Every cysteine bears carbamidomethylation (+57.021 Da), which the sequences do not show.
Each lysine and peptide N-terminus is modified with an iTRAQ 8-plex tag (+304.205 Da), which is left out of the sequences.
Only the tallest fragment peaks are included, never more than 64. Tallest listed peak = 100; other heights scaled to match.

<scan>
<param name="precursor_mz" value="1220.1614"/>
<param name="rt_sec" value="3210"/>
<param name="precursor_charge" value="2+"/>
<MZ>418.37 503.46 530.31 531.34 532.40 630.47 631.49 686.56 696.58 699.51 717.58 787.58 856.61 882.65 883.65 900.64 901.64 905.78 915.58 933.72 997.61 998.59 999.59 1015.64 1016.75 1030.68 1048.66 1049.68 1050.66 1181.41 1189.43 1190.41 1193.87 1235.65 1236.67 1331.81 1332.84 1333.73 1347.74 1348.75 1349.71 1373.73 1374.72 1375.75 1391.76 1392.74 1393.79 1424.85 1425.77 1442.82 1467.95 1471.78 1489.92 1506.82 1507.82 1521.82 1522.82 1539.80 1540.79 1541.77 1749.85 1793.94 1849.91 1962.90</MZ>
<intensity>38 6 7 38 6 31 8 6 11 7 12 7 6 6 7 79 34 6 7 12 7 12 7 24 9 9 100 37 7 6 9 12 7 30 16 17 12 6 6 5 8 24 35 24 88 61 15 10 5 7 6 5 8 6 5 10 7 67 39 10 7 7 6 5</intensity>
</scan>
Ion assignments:
mz,ion
530.31,y4
686.56,y6
787.58,y7
900.64,y8
1015.64,y9
1391.76,y12
696.58,y12++
1506.82,y13
418.37,b1
531.34,b2
630.47,b3
717.58,b4
933.72,b6
1048.66,b7
1424.85,b10
1539.80,b11
882.65,y8-H2O
883.65,y8-NH3
997.61,y9-H2O
998.59,y9-NH3
1373.73,y12-H2O
1489.92,y13-NH3
699.51,b4-H2O
915.58,b6-H2O
1030.68,b7-H2O
1521.82,b11-H2O
1793.94,b14-NH3
503.46,a2
532.40,b2 isotope
631.49,b3 isotope
901.64,y8 isotope
999.59,y9-NH3 isotope
1016.75,y9 isotope
1049.68,b7 isotope
1392.74,y12 isotope
1425.77,b10 isotope
1507.82,y13 isotope
1540.79,b11 isotope
Best hit: LLVSSEDYGRDLTGVQNLR (prob. 99%)
Formula: C98[13C]7H175N30[15N]O35
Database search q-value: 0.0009

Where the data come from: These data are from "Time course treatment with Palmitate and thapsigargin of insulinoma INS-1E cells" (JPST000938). The sample was obtained from Rattus rattus. Conditions of this sample: material: INS-1E insulinoma cells; strain: INS-1E. Cleavage enzyme: trypsin. Fragmentation by CID; spectra measured on LTQ Orbitrap Velos. Fragment m/z values are accurate only to about 0.5.